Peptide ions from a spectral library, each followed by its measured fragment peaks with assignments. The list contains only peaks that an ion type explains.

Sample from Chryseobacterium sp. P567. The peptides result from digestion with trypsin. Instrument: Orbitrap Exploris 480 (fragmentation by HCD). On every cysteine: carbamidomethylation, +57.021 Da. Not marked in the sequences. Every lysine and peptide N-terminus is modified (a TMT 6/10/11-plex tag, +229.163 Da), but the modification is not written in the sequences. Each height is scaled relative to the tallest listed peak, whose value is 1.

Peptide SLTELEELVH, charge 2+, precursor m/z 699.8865
110.071	0.37 <H immonium>
156.077	1.00 <y1>
230.170	0.04 <cleaved tag>
237.134	0.04 <y2-H2O>
241.082	0.01 <int EE-H2O>
243.134	0.03 <int EL>
255.145	0.16 <y2>
259.092	0.04 <int EE>
317.202	0.03 <b1>
368.229	0.02 <y3>
372.177	0.02 <int ELE>
402.292	0.01 <a2>
430.286	0.05 <b2>
531.334	0.06 <b3>
632.381	0.02 <a4>
642.366	0.02 <b4-H2O>
660.376	0.30 <b4>
745.465	0.02 <a5>
773.460	0.22 <b5>
874.507	0.03 <a6>
884.492	0.01 <b6-H2O>
902.502	0.32 <b6>
1003.550	0.08 <a7>
1013.534	0.02 <b7-H2O>
1031.545	0.67 <b7>
1116.634	0.05 <a8>
1126.618	0.02 <b8-H2O>
1144.629	0.26 <b8>
1215.701	0.01 <a9>
1243.698	0.07 <b9>
Reliability: firm, 99%

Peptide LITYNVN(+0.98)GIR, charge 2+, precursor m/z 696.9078
136.076	0.07 <Y immonium>
158.092	0.08 <y1-NH3>
175.119	0.32 <y1>
230.170	0.64 <cleaved tag>
315.259	0.17 <a1>
328.199	0.06 <y3-NH3>
343.254	0.34 <b1>
345.224	1.00 <y3>
442.240	0.06 <y4-H2O>
443.224	0.08 <y4-NH3>
456.338	0.19 <b2>
460.251	0.25 <y4>
557.386	0.16 <b3>
687.902	0.04 <precursor-H2O^2+>
720.451	0.12 <b4>
834.490	0.26 <b5>
836.419	0.05 <y7>
933.559	0.10 <b6>
937.471	0.12 <y8>
1048.587	0.24 <b7>
1050.556	0.18 <y9>
1105.607	0.08 <b8>
Reliability: firm, 99%